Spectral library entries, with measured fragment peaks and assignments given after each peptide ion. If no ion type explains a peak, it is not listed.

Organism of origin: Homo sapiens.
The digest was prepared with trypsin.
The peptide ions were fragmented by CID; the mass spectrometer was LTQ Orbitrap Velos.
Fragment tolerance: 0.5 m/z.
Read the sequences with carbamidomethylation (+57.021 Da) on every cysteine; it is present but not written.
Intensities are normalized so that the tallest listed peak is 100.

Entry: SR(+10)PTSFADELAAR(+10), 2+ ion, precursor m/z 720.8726
237.12/10 b2-NH3
254.20/14 b2
440.30/26 y4
551.29/18 y5-H2O
569.26/93 y5
570.39/22 y5 isotope
684.42/32 y6
686.17/51 b6
687.33/25 b6 isotope
729.35/7 a7
755.45/16 y7
756.50/8 y7 isotope
757.44/16 b7
854.41/9 b8-H2O
872.42/100 b8
873.39/34 b8 isotope
902.53/21 y8
983.48/8 b9-H2O
989.37/25 y9
990.50/11 y9 isotope
1001.40/25 b9
1002.49/10 b9 isotope
1090.58/13 y10
1157.50/7 a11
1185.52/10 b11
1187.56/76 y11
1188.59/59 y11 isotope
1256.58/7 b12
Chance of being right: 0.99